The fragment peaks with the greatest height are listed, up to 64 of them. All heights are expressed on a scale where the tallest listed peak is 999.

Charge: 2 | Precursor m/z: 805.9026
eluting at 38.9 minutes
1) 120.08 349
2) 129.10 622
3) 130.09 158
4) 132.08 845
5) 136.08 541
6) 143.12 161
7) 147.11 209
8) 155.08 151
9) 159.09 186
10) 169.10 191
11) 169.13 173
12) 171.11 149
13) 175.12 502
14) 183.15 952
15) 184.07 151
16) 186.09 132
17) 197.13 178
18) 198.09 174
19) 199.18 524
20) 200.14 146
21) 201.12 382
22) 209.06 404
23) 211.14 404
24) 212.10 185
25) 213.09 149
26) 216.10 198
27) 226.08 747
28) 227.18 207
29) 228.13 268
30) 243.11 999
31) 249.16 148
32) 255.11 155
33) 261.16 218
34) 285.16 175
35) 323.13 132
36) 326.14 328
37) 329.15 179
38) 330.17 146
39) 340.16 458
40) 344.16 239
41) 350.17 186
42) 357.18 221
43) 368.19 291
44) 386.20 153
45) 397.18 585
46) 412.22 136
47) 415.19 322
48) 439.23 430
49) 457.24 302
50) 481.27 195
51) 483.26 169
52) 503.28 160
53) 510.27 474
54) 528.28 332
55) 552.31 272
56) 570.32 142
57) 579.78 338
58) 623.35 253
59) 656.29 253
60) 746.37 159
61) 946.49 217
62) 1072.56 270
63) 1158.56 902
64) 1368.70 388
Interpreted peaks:
- b2, 243.11
- y10, 1158.56
- b2-17, 226.08
- y1-18, 129.10
- b3, 340.16
- y12, 1368.70
- y10(2+), 579.78
- int PDSIQD, 656.29
- int IQD, 357.18
- y2, 261.16
- y8, 946.49
- y1, 147.11
- y4, 503.28
- y6, 746.37
- y1-17, 130.09
- b3-17, 323.13
Match: NQPLPDSIQDIENK
Confidence: confident
Mass error: -2.6 ppm
Matched intensity: 31%
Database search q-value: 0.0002
Source protein: Solute carrier family 22 member 19 (Slc22a19, Q8VCA0)
Position in protein: 520-533
Taxon: Mus musculus
Order not fixed by the main ion series: N1-Q2, P5-D6, S7-I8, Q9-D10, I11-E12

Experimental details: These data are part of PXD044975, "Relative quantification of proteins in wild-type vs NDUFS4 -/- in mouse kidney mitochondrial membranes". Sample from Mus musculus. Sample details: material: kidney mitochondrial membranes; genotype: wild type; health: healthy; time: age 4-5 weeks. Proteins were subjected to digestion with trypsin. Mass spectrometer Q Exactive HF, fragmentation HCD.